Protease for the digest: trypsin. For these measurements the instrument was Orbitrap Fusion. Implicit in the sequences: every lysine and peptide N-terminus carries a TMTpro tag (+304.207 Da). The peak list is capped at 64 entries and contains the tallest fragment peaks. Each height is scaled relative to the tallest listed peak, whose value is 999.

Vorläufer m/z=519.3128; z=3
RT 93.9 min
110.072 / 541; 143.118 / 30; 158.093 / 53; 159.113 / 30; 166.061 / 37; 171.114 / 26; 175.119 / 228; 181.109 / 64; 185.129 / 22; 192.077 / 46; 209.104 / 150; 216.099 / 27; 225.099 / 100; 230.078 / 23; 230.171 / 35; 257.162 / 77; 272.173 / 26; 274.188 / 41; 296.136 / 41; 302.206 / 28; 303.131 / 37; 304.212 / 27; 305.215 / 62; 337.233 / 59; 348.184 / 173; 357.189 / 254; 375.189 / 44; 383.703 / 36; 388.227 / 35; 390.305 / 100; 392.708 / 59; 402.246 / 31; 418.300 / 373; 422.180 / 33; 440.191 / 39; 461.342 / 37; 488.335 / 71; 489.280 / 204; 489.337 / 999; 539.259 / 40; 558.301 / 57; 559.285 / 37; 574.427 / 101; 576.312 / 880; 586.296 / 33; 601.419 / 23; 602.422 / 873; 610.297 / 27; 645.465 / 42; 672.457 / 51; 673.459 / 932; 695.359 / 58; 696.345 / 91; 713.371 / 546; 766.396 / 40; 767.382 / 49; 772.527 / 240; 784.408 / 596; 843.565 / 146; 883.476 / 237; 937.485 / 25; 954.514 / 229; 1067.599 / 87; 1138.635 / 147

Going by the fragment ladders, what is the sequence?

From precursor m/z 519.3128 and charge 3+, the neutral mass comes to 1554.917 Da.

y series, read from the C-terminus, starting from water plus a proton (19.018):
y1 175.119: +156.101 = R
y2 274.188: +99.069 = V
y3 402.246: +128.058 = Q
y4 489.280: +87.034 = S
y5 576.312: +87.032 = S
y6 713.371: +137.059 = H
y7 784.408: +71.037 = A
y8 883.476: +99.068 = V
y9 954.514: +71.038 = A
y10 1067.599: +113.085 = L/I
y11 1138.635: +71.036 = A
MH+ - last y ion: 417.29 = L/I with the terminal +304.21

b ions: N-terminus first, starting mass one proton (1.007):
b1 418.300: +417.293 = L/I with the terminal +304.21
b2 489.337: +71.037 = A
b3 602.422: +113.085 = L/I
b4 673.459: +71.037 = A
b5 772.527: +99.068 = V
b6 843.565: +71.038 = A

matched_peptide = LAIAVAHSSQVR; calculated_mass = 1554.917 Da. These steps cannot tell L from I.

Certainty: 0.99
Peak assignments: 175.119 [y_1 +R], 274.188 [y_2 +V], 402.246 [y_3 +Q], 489.280 [y_4 +S], 576.312 [y_5 +S], 713.371 [y_6 +H], 357.189 [y_6++], 784.408 [y_7 +A], 392.708 [y_7++], 883.476 [y_8 +V], 954.514 [y_9 +A], 1067.599 [y_10 +I], 1138.635 [y_11 +A], 418.300 [b_1 +L], 489.337 [b_2 +A], 602.422 [b_3 +I], 673.459 [b_4 +A], 772.527 [b_5 +V], 843.565 [b_6 +A], 158.093 [y_1-NH3], 257.162 [y_2-NH3], 558.301 [y_5-H2O], 559.285 [y_5-NH3], 695.359 [y_6-H2O], 696.345 [y_6-NH3], 348.184 [y_6-H2O++], 766.396 [y_7-H2O], 767.382 [y_7-NH3], 383.703 [y_7-H2O++], 937.485 [y_9-NH3], 390.305 [a_1], 461.342 [a_2], 574.427 [a_3], 645.465 [a_4], 143.118 [internal AV-CO], 171.114 [internal AV], 181.109 [internal AH-CO], 185.129 [internal AI], 209.104 [internal AH], 216.099 [internal SQ], 225.099 [internal HS], 296.136 [internal AHS], 303.131 [internal SSQ], 440.191 [internal HSSQ], 110.072 [imm H], 305.215 [intact tag]